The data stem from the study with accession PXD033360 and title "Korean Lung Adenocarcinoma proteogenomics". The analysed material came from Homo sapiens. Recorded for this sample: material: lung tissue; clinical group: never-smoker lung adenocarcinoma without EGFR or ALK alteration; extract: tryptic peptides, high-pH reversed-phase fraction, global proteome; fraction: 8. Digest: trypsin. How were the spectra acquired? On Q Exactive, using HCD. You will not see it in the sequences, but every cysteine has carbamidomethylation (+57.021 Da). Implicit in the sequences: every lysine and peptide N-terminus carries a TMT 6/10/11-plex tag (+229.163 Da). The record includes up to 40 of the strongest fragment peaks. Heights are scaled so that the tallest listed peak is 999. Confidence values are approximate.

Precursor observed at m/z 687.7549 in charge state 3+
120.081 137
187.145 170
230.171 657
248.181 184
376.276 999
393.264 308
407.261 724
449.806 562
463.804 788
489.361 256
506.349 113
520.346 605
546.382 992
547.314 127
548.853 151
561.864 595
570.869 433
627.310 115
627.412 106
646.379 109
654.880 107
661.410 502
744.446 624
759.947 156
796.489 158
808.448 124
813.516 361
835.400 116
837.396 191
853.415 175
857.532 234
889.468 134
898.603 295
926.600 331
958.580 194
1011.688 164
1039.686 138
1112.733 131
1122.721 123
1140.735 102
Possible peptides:
* RIVSQLLTLM[Oxidation]DGLK: 0.99
Mods: oxidation on M10
Theoretical neutral mass: 2060.2433 Da
Intensity explained: 77%
Bonds covered: 9 of 13
Source protein: Transitional endoplasmic reticulum ATPase (VCP, P55072)
Order not shown by the fragments: R1-Q5
Peak annotations:
120.081 137 unknown
187.145 170 unknown
230.171 657 cleaved tag
248.181 184 unknown
376.276 999 y1
393.264 308 unknown
407.261 724 b5^2
449.806 562 unknown
463.804 788 b6^2
489.361 256 y2
506.349 113 unknown
520.346 605 b7^2
546.382 992 y3
547.314 127 unknown
548.853 151 unknown
561.864 595 b8-H2O^2
570.869 433 b8^2
627.310 115 unknown
627.412 106 b9^2
646.379 109 unknown
654.880 107 unknown
661.410 502 y4
744.446 624 y5-CH4SO
759.947 156 unknown
796.489 158 b5-NH3
808.448 124 y5
813.516 361 b5
835.400 116 unknown
837.396 191 unknown
853.415 175 unknown
857.532 234 y6-CH4SO
889.468 134 unknown
898.603 295 a6
926.600 331 b6
958.580 194 y7-CH4SO
1011.688 164 a7
1039.686 138 b7
1112.733 131 a8
1122.721 123 b8-H2O
1140.735 102 b8